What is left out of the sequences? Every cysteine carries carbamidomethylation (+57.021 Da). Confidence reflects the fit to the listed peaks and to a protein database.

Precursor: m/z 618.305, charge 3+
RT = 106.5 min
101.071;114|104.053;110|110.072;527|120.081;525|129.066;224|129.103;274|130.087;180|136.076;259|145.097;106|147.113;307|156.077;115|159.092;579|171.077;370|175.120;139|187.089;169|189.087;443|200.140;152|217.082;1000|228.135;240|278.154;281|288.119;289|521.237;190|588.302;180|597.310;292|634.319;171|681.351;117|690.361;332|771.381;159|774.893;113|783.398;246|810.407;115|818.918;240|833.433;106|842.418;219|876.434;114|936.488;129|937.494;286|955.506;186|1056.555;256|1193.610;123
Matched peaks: 147.113 [y1 +K], 278.154 [y2 +M], 634.319 [y5 +VNE[Methyl]], 771.381 [y6 +H], 842.418 [y7 +A], 955.506 [y8 +I], 1056.555 [y9 +T], 1193.610 [y10 +H], 597.310 [y10++], 690.361 [y12++ +SV], 783.398 [y13++ +W], 818.918 [y14++ +A], 876.434 [y15++ +D], 217.082 [b2 +TD], 288.119 [b3 +A], 129.103 [y1-H2O], 130.087 [y1-NH3], 937.494 [y8-H2O], 588.302 [y10-H2O++], 681.351 [y12-H2O++], 774.893 [y13-NH3++], 810.407 [y14-NH3++], 189.087 [a2], 104.053 [immonium M], 110.072 [immonium H], 159.092 [immonium W]
Sequence: TDAWSVHTIAHVNE[Methyl]MK
ID confidence: leaning
Not ruled out: none
Precursor neutral mass: 1851.893 Da

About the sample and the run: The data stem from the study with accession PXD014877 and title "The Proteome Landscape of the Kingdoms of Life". Sample conditions: organism: Gallus gallus; fraction: high-pH fraction 7. The digesting enzyme was trypsin. The peptide ions were fragmented by HCD; the mass spectrometer was Q Exactive.